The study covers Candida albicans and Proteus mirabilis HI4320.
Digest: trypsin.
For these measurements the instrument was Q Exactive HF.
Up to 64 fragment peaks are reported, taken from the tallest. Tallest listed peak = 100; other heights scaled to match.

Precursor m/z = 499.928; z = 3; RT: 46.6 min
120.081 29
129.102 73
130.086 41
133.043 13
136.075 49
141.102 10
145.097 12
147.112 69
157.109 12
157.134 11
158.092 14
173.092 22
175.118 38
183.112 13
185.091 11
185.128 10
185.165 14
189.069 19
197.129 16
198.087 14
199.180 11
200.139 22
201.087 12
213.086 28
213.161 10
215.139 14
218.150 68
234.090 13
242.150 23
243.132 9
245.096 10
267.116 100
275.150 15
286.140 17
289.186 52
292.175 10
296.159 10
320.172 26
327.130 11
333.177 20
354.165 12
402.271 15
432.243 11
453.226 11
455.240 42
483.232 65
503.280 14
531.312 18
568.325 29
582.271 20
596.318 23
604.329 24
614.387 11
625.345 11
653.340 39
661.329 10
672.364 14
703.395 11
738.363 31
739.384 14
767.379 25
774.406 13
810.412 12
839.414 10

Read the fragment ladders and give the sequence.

From precursor m/z 499.928 and charge 3+, the neutral mass comes to 1496.762 Da.

The y ladder begins at 19.018 (water plus a proton) and is read from the C-terminus:
y1 147.112: +128.094 = K
y2 218.150: +71.038 = A
y3 289.186: +71.036 = A
y4 402.271: +113.085 = L/I
y5 531.312: +129.041 = E
From the last y ion to the intact peptide (MH+): 966.46 = an unassigned stretch

The b-ion series, read from the N-terminus, with a start of 1.007 (one proton):
b2 320.172: +319.165 = a gap that fits R + Y (order open)
b3 483.232: +163.060 = Y
b4 596.318: +113.086 = L/I
b5 653.340: +57.022 = G
b6 767.379: +114.039 = N

Between the cleavages of b 767.379 and y 531.312, by the precursor mass: 200.09 = a gap that fits A + E (order open)

These singly charged ions give only part of the sequence: {319.165}YLGN{200.09}ELAAK. L is written for L/I.

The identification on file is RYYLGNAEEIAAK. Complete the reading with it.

319.165 Da is RY, whose residues add up to 319.164.
200.09 Da is AE, whose residues add up to 200.080.
Calculated mass 1496.762 Da; observed 1496.762 Da.

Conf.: 99%
Assignments:
- 129.102: y1-H2O
- 130.086: y1-NH3
- 136.075: imm(Y)
- 145.097: y3²⁺
- 147.112: y1
- 200.139: y2-H2O
- 218.150: y2
- 289.186: y3
- 292.175: a2
- 320.172: b2
- 402.271: y4
- 455.240: a3
- 483.232: b3
- 531.312: y5
- 568.325: a4
- 596.318: b4
- 625.345: a5
- 653.340: b5
- 739.384: a6
- 767.379: b6